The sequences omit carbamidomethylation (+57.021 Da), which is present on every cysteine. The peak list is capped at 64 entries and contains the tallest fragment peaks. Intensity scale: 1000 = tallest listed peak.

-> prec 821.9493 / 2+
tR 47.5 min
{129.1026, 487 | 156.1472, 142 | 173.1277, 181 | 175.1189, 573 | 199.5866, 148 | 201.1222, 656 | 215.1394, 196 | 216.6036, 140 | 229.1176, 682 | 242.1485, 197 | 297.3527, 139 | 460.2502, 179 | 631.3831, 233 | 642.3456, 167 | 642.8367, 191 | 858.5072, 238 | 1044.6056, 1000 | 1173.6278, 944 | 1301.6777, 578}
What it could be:
1) EVIQEWNLTNIKR | firm, 99%
Modifications: none
Elemental formula: C73H119N21O22
Calculated mass: 1641.8839 Da
Cleavages seen: 7 of 12
From protein: Talin-1 (TLN1, Q9Y490)
Organism: Homo sapiens
Fragment ions:
y1	175.1189
a2	201.1222
internal-LT	215.1394
b2	229.1176
internal-IQ	242.1485
y5	631.3831
y10-H2O(2+)	642.3456
y10-NH3(2+)	642.8367
y7	858.5072
y8	1044.6056
y9	1173.6278
y10	1301.6777

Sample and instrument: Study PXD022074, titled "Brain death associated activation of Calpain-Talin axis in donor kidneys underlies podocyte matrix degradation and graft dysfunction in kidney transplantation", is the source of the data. Taxon: Homo sapiens. Sample details: run type: fraction series; material: kidney cortex biopsy, pooled; fraction: gel slice 04. Proteolysis was carried out with trypsin. The instrument was Q Exactive HF.